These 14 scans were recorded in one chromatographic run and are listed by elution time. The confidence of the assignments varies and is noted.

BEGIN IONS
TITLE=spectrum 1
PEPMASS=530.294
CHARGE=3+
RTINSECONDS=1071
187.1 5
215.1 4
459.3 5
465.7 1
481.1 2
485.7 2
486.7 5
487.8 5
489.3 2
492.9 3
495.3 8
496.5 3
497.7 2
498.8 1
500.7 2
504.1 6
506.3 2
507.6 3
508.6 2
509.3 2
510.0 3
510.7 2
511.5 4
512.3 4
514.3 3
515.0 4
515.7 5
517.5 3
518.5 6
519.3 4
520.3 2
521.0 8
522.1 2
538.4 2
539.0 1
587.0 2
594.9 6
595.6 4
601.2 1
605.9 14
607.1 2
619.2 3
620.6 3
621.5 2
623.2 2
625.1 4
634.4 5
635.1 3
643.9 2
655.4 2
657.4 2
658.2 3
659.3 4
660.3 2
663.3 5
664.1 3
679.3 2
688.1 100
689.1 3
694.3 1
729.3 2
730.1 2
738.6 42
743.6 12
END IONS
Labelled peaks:
594.9  y9^2+
688.1  y11^2+
738.6  y12^2+
215.1  b2
514.3  b5
187.1  a2
Call: ITGEITTKQE[+57.0215]QKR
Certainty: 40%
Other possibilities: ITGEITTKQEQK[+57.0215]R, 25%
The site of the modification is ambiguous.

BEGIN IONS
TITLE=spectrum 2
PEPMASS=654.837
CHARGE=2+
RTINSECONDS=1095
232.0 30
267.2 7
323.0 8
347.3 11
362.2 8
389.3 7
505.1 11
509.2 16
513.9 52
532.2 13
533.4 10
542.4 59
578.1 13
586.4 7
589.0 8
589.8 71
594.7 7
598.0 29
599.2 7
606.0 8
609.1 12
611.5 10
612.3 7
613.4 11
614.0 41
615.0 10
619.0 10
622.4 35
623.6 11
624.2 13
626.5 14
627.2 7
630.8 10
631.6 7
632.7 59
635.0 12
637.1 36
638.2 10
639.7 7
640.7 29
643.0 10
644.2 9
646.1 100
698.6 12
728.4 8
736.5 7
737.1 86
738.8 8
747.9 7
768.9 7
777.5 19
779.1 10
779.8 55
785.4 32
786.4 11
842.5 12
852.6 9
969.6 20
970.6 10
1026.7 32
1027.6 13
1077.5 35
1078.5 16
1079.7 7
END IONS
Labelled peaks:
232.0  y2
347.3  y3
532.2  y4
785.4  y7
842.5  y8
1026.7  y10
513.9  y10^2+
542.4  y11^2+
578.1  y12^2+
626.5  y13^2+
777.5  b10
1077.5  b12
362.2  b5-18
646.1  precursor-18^2+
786.4  y7 iso1
1027.6  y10 iso1
1078.5  b12 iso1
Call: GPAGPSGPVGK[+57.0215]DGR
Certainty: 30%
Other possibilities: [+57.0215]-GPAGPSGPVGKDGR, 25%; GPAGPSGPVGKD[+57.0215]GR, 5%
The site of the modification is ambiguous.

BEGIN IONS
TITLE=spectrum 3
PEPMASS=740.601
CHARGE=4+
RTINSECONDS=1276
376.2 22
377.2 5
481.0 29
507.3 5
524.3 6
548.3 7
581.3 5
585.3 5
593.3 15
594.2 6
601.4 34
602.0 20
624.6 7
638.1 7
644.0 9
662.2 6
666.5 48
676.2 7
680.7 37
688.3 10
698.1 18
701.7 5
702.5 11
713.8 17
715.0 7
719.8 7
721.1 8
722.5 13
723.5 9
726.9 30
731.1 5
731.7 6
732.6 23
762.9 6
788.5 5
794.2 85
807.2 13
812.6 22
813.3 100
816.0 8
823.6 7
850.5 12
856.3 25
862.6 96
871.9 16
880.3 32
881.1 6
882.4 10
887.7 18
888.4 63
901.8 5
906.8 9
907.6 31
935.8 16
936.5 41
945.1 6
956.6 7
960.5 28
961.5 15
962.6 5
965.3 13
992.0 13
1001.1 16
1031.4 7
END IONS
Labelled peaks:
376.2  y4
548.3  y6
960.5  y10
481.0  y10^2+
1031.4  y11
601.4  y13^2+
823.6  y18^2+
732.6  y24^3+
524.3  b6
581.3  b7
880.3  b20^2+
965.3  b22^2+
887.7  y19^2+ or y29^3+
935.8  y20^2+ or y31^3+
377.2  y4 iso1
961.5  y10 iso1
Call: GPSGPQGPSGPP[+15.9949]GPKGNSGEP[+15.9949]GAP[+15.9949]GNKGDTGAK
Certainty: 30%

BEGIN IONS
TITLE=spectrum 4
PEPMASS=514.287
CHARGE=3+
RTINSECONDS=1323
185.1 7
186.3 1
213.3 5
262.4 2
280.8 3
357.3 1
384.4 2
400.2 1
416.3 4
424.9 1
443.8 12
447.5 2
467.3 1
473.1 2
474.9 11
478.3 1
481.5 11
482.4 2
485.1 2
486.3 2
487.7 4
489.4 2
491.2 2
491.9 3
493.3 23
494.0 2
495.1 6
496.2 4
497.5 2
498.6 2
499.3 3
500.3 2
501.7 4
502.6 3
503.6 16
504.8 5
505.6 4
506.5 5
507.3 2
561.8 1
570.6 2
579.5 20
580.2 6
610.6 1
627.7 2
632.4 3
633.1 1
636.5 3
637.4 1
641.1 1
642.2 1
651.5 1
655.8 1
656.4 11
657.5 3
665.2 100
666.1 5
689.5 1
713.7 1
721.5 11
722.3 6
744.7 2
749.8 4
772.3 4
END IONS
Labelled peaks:
503.6  y4
632.4  y5
579.5  y9^2+
636.5  y10^2+
665.2  y11^2+
443.8  y11^3+
721.5  y12^2+
213.3  b2
481.5  b5
482.4  b5 iso1
Call: VLGNPK[+57.0215]NEELKSR
Certainty: 30%
Other possibilities: VLGNPKNEELK[+57.0215]SR, 20%; VLGNPKNE[+57.0215]ELKSR, 15%; VLGNPKNEE[+57.0215]LKSR, 10%
The site of the modification is ambiguous.

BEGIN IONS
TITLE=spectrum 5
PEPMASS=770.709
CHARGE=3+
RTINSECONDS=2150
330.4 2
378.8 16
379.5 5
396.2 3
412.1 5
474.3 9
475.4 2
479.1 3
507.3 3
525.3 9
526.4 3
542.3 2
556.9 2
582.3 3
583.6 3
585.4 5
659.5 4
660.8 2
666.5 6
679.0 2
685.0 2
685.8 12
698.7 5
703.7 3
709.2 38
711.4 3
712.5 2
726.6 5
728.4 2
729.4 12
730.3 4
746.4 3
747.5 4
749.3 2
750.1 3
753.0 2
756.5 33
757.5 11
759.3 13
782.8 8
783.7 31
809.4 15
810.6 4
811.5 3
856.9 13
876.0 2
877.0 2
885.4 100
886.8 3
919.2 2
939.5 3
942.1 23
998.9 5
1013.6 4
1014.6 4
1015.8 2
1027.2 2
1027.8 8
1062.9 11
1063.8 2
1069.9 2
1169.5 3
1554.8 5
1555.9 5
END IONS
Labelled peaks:
474.3  y4
659.5  y6
756.5  y7
378.8  y7^2+
556.9  y11^2+
1169.5  y12
726.6  y15^2+
782.8  y16^2+
856.9  y17^2+
885.4  y18^2+
1027.2  y21^2+
1062.9  y22^2+
542.3  b6
746.4  b8
1013.6  b11
1554.8  b17
876.0  y18-18^2+
412.1  b5-17
525.3  b6-17
582.3  b7-17
728.4  b8-18
729.4  b8-17
711.4  b16-18^2+
475.4  y4 iso1
526.4  b6-17 iso1
730.3  b8-17 iso1
757.5  y7 iso1
1555.9  b17 iso1
Call: GEAGNIGFP[+15.9949]GPKGPSGDPGKP[+15.9949]GER
Certainty: 70%

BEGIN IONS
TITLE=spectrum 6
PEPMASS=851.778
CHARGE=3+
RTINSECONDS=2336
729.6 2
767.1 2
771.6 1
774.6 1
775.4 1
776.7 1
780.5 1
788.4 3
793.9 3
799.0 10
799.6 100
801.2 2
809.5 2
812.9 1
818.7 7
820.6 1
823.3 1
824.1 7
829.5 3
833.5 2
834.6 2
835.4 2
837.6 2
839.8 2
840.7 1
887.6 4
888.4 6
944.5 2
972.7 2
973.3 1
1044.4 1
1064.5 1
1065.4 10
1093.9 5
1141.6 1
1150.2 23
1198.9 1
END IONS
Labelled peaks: none made
Call: none found

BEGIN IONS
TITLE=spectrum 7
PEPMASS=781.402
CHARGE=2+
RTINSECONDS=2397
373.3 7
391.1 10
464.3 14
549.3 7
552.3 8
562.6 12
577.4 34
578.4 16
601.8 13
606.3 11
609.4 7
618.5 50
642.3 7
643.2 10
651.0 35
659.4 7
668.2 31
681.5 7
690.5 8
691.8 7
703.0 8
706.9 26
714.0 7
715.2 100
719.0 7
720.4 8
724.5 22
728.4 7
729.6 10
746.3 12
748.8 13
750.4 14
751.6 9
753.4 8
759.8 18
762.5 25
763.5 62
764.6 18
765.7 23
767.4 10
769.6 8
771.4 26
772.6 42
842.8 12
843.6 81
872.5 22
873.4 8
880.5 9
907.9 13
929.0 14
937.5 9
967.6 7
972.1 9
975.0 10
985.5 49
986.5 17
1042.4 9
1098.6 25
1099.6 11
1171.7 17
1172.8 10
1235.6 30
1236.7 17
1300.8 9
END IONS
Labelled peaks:
771.4  y6
872.5  y7
985.5  y8
1098.6  y9
1235.6  y10
618.5  y10^2+
668.2  y11^2+
724.5  y12^2+
464.3  b4
690.5  b6
1171.7  b10
1300.8  b11
651.0  b11^2+
715.2  b12^2+
373.3  y3-18
753.4  y6-18
609.4  y10-18^2+
967.6  b8-18
549.3  a5
577.4  b5 or y5
772.6  precursor-18^2+
873.4  y7 iso1
986.5  y8 iso1
1099.6  y9 iso1
1172.8  b10 iso1
1236.7  y10 iso1
Call: NLVHIITH[+57.0215]GEEKD
Certainty: 55%
Other possibilities: NLVHIITHGE[+57.0215]EKD, 15%
The site of the modification is ambiguous.

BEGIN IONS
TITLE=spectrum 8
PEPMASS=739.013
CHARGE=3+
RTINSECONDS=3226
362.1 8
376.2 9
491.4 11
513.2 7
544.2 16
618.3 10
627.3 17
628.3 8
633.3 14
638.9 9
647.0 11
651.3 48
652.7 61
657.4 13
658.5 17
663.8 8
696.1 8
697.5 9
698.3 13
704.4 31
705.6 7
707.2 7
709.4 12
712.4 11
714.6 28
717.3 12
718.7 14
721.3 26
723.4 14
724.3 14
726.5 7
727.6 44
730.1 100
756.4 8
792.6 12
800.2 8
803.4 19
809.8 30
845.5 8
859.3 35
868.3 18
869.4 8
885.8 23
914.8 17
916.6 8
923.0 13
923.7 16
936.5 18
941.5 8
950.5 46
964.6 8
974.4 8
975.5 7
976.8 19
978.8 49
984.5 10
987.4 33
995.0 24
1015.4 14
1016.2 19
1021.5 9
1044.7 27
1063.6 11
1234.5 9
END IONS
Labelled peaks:
376.2  y3
513.2  y4
627.3  y5
868.3  y7
491.4  y8^2+
885.8  y15^2+
1015.4  y17^2+
618.3  b5
845.5  b7
974.4  b8
1234.5  b10
723.4  y6-17
628.3  y5 iso1
869.4  y7 iso1
Call: K[+57.0215]MEGDLNEMEIQLNHSNR
Certainty: 35%
Other possibilities: [+57.0215]-KMEGDLNEMEIQLNHSNR, 15%; KME[+57.0215]GDLNEMEIQLNHSNR, 10%; KMEGD[+57.0215]LNEMEIQLNHSNR, 10%
The site of the modification is ambiguous.

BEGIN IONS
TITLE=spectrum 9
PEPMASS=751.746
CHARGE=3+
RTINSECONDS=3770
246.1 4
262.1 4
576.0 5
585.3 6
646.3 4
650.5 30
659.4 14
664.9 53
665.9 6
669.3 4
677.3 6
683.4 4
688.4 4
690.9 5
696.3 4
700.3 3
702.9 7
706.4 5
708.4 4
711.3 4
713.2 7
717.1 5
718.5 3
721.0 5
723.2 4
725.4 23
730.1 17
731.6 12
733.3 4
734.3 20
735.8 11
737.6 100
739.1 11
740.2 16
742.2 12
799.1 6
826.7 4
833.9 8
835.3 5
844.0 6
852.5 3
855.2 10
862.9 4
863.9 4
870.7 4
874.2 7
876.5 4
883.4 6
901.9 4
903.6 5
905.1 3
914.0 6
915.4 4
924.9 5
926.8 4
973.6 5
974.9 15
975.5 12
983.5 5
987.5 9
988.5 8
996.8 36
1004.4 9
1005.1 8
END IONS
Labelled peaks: none made
Call: unidentified

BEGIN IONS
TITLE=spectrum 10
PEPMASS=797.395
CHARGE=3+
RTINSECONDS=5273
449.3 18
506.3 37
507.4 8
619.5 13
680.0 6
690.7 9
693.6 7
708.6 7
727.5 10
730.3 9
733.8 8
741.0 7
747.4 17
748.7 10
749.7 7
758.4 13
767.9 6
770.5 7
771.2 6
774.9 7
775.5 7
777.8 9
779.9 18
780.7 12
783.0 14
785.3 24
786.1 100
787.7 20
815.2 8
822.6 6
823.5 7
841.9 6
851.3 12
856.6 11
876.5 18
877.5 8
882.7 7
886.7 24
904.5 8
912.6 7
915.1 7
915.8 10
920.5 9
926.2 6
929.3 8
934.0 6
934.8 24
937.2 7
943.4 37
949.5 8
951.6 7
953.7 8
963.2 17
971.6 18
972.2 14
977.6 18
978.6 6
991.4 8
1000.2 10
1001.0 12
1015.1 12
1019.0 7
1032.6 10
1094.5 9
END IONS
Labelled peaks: none made
Call: no peptide assigned

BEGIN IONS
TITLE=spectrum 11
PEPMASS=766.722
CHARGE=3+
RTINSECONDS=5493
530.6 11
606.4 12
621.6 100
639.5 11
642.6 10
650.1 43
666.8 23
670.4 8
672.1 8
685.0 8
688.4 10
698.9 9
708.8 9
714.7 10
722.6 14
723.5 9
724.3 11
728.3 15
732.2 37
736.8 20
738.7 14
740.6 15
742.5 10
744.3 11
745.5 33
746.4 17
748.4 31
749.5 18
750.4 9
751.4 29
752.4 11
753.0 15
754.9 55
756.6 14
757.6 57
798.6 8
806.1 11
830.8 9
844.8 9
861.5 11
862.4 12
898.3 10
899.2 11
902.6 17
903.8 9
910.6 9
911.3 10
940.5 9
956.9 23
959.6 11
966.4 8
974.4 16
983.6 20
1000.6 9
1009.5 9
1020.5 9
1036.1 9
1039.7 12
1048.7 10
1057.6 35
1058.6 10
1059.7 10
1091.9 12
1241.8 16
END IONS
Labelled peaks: none made
Call: no peptide assigned

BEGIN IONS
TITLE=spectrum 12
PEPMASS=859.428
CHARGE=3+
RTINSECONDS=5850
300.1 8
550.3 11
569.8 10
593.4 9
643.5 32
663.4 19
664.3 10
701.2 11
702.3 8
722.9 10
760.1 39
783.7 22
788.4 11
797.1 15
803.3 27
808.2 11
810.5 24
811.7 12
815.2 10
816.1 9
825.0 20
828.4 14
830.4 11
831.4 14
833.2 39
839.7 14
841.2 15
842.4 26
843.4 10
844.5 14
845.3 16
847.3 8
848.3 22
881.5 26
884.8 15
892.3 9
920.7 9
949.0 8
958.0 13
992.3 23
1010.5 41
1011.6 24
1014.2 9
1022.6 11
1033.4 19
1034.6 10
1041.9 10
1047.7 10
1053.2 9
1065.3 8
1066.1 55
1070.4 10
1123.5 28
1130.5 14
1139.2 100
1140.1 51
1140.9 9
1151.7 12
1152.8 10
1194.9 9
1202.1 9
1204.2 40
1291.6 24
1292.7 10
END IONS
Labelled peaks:
550.3  y4
663.4  y5
810.5  y6
881.5  y7
1010.5  y8
569.8  y9^2+
643.5  y10^2+
701.2  y11^2+
1139.2  y18^2+
760.1  y18^3+
300.1  b2
1291.6  b10
1014.2  b16^2+
664.3  y5 iso1
811.7  y6 iso1
1011.6  y8 iso1
1292.7  b10 iso1
Call: IE[+57.0215]FSKEQQEDFKEAFLLFDR
Certainty: 35%
Other possibilities: [+57.0215]-IEFSKEQQEDFKEAFLLFDR, 35%
The site of the modification is ambiguous.

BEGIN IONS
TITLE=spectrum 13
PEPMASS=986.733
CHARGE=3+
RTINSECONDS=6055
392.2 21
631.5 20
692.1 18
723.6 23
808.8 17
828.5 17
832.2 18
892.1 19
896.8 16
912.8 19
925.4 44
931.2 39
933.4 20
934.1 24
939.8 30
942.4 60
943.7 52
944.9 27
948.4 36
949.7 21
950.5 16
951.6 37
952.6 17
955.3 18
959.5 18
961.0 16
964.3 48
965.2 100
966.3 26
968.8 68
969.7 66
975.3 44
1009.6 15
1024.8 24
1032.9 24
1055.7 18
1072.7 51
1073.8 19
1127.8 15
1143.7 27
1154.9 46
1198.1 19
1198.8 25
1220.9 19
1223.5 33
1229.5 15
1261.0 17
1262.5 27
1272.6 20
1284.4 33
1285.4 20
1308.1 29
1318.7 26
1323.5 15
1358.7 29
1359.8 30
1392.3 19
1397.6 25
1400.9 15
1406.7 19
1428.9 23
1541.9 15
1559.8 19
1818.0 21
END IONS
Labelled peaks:
392.2  y4
912.8  y8
1072.7  y9
1143.7  y10
1272.6  y11
1358.7  b13
723.6  b14^2+
943.7  b19^2+
1154.9  b22^2+
1284.4  b24^2+
1406.7  b27^2+
1055.7  y9-17
1318.7  b25-18^2+
1400.9  y13 or y26^2+
1073.8  y9 iso1
1359.8  b13 iso1
Call: GTGGDSGPEEDY[+79.9663]LSLGAEAC[+57.0215]NFMQSSAK
Certainty: 35%
Other possibilities: GTGGDS[+79.9663]GPEEDYLSLGAEAC[+57.0215]NFMQSSAK, 30%; GT[+79.9663]GGDSGPEEDYLSLGAEAC[+57.0215]NFMQSSAK, 10%; GTGGDSGPEEDYLS[+79.9663]LGAEAC[+57.0215]NFMQSSAK, 5%
The site of the modification is ambiguous.

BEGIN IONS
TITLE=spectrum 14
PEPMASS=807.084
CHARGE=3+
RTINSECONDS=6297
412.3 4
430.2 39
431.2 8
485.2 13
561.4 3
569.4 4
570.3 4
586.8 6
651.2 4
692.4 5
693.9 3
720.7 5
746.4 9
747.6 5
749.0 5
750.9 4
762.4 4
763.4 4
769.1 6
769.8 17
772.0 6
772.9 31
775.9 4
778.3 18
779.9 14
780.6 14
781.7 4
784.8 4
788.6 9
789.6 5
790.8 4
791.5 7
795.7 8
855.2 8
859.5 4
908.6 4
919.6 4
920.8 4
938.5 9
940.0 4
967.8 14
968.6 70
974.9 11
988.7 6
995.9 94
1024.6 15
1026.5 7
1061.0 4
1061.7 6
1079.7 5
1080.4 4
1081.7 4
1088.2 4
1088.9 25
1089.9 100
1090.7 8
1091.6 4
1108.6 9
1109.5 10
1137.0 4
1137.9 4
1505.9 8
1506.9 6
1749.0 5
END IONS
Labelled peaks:
430.2  y4
692.4  y6
791.5  y7
569.4  y10^2+
855.2  y15^2+
967.8  y17^2+
1061.0  y19^2+
1089.9  y20^2+
769.8  y21^3+
485.2  b5
750.9  b14^2+
995.9  b18^2+
1108.6  b20^2+
431.2  y4 iso1
Call: LKGADPEETILN[+0.9840]AFKVFDPEGK
Certainty: 90%

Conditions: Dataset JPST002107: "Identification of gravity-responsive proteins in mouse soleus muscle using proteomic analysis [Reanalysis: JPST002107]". Biological source: Mus musculus. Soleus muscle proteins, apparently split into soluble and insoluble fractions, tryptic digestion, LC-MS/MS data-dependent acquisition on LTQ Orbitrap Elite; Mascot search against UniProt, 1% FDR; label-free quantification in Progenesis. The protease used was trypsin. The experiment used LTQ Orbitrap Elite as its mass spectrometer. Low-resolution MS/MS; allow 0.5 m/z on fragment masses.